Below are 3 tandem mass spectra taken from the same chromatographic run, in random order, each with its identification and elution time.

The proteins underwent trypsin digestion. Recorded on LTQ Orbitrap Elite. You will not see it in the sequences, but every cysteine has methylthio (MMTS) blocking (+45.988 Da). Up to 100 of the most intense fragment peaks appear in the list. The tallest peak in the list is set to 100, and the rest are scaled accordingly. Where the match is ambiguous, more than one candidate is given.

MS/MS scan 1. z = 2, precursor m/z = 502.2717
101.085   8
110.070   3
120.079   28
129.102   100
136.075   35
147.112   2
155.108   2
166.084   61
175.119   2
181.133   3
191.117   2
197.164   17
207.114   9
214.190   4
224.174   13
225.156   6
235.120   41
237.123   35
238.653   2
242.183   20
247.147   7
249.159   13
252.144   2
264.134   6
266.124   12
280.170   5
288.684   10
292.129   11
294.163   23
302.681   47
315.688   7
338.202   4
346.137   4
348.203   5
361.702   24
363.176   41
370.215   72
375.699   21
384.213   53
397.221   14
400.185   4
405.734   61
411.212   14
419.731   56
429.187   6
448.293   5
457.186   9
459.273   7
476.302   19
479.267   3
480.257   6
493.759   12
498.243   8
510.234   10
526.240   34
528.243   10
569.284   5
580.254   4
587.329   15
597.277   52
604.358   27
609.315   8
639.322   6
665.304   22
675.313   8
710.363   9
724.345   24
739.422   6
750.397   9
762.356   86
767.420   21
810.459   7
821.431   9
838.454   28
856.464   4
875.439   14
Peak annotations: 166.084 is y1 | 237.123 is y2 | 400.185 is y3 | 528.243 is y4 | 665.304 is y5 | 762.356 is y6 | 875.439 is y7 | 242.183 is b2 | 476.302 is b4 | 238.653 is b4²⁺ | 604.358 is b5 | 302.681 is b5²⁺ | 767.420 is b6 | 384.213 is b6²⁺ | 838.454 is b7 | 419.731 is b7²⁺ | 510.234 is y4-H2O | 224.174 is b2-H2O | 225.156 is b2-NH3 | 459.273 is b4-NH3 | 587.329 is b5-NH3 | 294.163 is b5-NH3²⁺ | 750.397 is b6-NH3 | 375.699 is b6-NH3²⁺ | 821.431 is b7-NH3 | 214.190 is a2 | 739.422 is a6 | 810.459 is a7 | 493.759 is parent-NH3²⁺ | 235.120 is int. PH | 264.134 is int. QY-CO | 266.124 is int. HQ | 292.129 is int. QY | 348.203 is int. LPH | 363.176 is int. PHQ | 429.187 is int. HQY | 526.240 is int. PHQY | 597.277 is int. PHQYA | 110.070 is H immonium | 120.079 is F immonium | 136.075 is Y immonium
Peptide: KLPHQYAF (firm, 99%)
RT: 49.2 min

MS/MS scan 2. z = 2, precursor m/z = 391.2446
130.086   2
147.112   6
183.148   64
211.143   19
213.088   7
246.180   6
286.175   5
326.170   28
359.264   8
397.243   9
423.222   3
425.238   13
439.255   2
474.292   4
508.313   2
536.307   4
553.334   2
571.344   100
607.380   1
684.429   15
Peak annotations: 147.112 is y1 | 246.180 is y2 | 359.264 is y3 | 474.292 is y4 | 571.344 is y5 | 286.175 is y5²⁺ | 684.429 is y6 | 211.143 is b2 | 423.222 is b4 | 536.307 is b5 | 130.086 is y1-NH3 | 553.334 is y5-H2O | 183.148 is a2 | 508.313 is a5 | 213.088 is int. PD | 326.170 is int. LPD | 425.238 is int. PDLV | 439.255 is int. LPDL
Peptide: PLPDLVK (firm, 99%)
RT: 103.7 min

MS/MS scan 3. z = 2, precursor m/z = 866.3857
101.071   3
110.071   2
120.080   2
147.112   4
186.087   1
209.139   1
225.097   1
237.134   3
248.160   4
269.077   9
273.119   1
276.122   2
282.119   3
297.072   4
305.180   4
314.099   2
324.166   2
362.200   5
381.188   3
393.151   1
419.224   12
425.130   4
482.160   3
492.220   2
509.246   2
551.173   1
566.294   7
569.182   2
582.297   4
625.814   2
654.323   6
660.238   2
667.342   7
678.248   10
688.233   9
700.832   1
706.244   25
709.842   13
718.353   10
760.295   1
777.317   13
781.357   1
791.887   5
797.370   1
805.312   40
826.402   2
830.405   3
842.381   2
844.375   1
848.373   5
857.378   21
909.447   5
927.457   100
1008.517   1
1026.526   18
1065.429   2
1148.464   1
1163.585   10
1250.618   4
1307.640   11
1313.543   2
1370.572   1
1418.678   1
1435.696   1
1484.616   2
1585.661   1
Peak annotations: 147.112 is y1 | 248.160 is y2 | 305.180 is y3 | 362.200 is y4 | 419.224 is y5 | 566.294 is y6 | 667.342 is y7 | 830.405 is y8 | 927.457 is y9 | 1026.526 is y10 | 1163.585 is y11 | 582.297 is y11²⁺ | 1250.618 is y12 | 625.814 is y12²⁺ | 1307.640 is y13 | 654.323 is y13²⁺ | 1435.696 is y14 | 718.353 is y14²⁺ | 791.887 is y15²⁺ | 297.072 is b2 | 425.130 is b3 | 569.182 is b5 | 706.244 is b6 | 805.312 is b7 | 1065.429 is b9 | 1313.543 is b11 | 1370.572 is b12 | 1484.616 is b14 | 1585.661 is b15 | 909.447 is y9-H2O | 1008.517 is y10-H2O | 1418.678 is y14-NH3 | 709.842 is y14-NH3²⁺ | 551.173 is b5-H2O | 688.233 is b6-H2O | 1148.464 is b10-H2O | 269.077 is a2 | 678.248 is a6 | 777.317 is a7 | 857.378 is parent-H2O²⁺ | 186.087 is int. QG | 209.139 is int. HV-CO | 225.097 is int. SH | 237.134 is int. HV | 273.119 is int. QGS | 282.119 is int. GSH | 324.166 is int. SHV | 381.188 is int. GSHV | 101.071 is Q immonium | 110.071 is H immonium | 120.080 is F immonium
Peptide: CFQGSHVPYTFGGGTK (firm, 99%)
RT: 66.9 min